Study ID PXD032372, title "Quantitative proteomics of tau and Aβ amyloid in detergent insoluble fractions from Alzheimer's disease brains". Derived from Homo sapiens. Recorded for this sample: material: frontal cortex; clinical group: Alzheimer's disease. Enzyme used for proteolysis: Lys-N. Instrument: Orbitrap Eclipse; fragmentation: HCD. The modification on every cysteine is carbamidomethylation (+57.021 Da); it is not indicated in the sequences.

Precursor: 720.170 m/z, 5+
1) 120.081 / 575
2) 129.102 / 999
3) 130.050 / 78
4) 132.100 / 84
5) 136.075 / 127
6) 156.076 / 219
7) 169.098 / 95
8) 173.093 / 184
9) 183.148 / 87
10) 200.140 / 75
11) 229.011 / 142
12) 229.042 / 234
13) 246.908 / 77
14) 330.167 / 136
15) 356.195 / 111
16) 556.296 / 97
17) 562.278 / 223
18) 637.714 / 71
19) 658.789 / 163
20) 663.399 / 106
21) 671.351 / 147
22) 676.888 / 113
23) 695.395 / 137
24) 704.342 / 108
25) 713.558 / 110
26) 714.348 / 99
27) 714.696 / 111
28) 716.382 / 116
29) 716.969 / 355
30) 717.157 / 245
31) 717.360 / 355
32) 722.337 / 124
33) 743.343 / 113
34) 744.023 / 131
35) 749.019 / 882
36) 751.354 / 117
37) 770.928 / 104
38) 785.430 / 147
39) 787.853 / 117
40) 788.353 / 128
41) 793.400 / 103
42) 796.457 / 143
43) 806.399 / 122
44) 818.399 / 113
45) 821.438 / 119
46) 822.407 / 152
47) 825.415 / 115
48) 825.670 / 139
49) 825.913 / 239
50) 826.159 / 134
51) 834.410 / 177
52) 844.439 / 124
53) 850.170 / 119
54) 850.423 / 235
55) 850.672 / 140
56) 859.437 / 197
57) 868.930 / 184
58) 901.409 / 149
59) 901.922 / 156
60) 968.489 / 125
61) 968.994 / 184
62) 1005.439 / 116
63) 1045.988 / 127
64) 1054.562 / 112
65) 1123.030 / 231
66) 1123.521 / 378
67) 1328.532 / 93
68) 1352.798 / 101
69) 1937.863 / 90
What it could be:
  KAVGPEITKTDLVPAFQNLMKDCEAEVRAAASH, 0.90
Modified residues: only the fixed ones | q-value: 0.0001 | Observed mass: 3595.814 Da | Residues the ladder does not order: K1-A2, V3-I7, K9-V13, P14-Q17, N18-L19, K21-E26, V27-S32
Labelled peaks: 120.08 is Imm-F, 156.08 is y1, 200.14 is b2, 330.17 is internal TDL, 356.20 is y7(2+), 671.35 is internal PAFQNL, 676.89 is b13(2+), 695.40 is b7, 722.34 is y13(2+), 749.02 is y20(3+), 787.85 is y14(2+), 788.35 is y14(2+) 13C, 796.46 is b8, 822.41 is y8-H2O, 901.41 is y16(2+), 1123.03 is y20(2+), 1352.80 is b13